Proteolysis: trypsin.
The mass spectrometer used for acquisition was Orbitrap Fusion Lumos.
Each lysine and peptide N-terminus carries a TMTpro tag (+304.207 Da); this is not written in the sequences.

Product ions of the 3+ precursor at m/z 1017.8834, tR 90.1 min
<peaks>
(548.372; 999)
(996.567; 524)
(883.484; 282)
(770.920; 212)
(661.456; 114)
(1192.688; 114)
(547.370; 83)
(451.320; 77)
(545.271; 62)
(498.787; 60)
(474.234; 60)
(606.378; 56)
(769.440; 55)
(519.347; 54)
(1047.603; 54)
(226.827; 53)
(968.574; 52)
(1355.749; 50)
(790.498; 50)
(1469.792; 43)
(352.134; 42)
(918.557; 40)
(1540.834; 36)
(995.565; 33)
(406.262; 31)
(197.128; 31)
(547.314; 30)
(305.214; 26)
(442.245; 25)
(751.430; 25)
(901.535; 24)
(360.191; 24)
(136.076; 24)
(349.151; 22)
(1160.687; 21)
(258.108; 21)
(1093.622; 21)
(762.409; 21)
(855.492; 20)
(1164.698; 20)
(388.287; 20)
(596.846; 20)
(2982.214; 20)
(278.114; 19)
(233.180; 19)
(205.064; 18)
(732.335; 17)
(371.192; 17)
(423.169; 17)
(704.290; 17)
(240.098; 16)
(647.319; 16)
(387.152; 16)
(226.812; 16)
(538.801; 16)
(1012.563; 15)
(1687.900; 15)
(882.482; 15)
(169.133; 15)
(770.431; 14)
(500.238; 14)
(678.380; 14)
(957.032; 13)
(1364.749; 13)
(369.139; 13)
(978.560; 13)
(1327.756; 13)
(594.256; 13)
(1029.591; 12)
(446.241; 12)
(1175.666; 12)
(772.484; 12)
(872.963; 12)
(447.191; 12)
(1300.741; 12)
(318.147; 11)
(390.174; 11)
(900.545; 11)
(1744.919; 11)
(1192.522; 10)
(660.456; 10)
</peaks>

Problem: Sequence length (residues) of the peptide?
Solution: Its length is 21 residues.

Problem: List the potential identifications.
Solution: TISYNLPVYNAFGM(+15.99)IEQEIPK
Confidence in the match: very strong, 99%
Other contenders: none close

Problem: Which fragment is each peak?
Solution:
y(2): 548.372
b(6): 996.567
b(5): 883.484
y(3): 661.456
b(8): 1192.688
y(1): 451.320
int PVYNA: 545.271
int PVYN: 474.234
b(3): 606.378
b(4): 769.440
b(2): 519.347
y(6): 1047.603
a(6): 968.574
b(9): 1355.749
y(4): 790.498
b(10): 1469.792
int FGM(+15.99): 352.134
y(5): 918.557
b(11): 1540.834
b(1): 406.262
int PV: 197.128
tag ion: 305.214
b(4)-H2O: 751.430
y(5)-NH3: 901.535
int PVY: 360.191
immonium Y: 136.076
int YNA: 349.151
y(7): 1160.687
int EQ: 258.108
b(7): 1093.622
a(5): 855.492
a(8): 1164.698
int YN: 278.114
int GM(+15.99): 205.064
int IEQ: 371.192
int AFGM(+15.99): 423.169
int EQ-H2O: 240.098
int EQE: 387.152
b(12): 1687.900
int PV-CO: 169.133
int IEQE: 500.238
y(9): 1364.749
int EQE-H2O: 369.139
b(6)-H2O: 978.560
a(9): 1327.756
y(6)-H2O: 1029.591
b(8)-NH3: 1175.666
y(4)-H2O: 772.484
int GM(+15.99)IE: 447.191
y(9)-CH4SO: 1300.741
int GM(+15.99)I: 318.147
int NAFG: 390.174
y(5)-H2O: 900.545
b(13): 1744.919

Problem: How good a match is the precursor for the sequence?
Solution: The calculated value is m/z 1017.8834, and the resulting error is 0.0 ppm.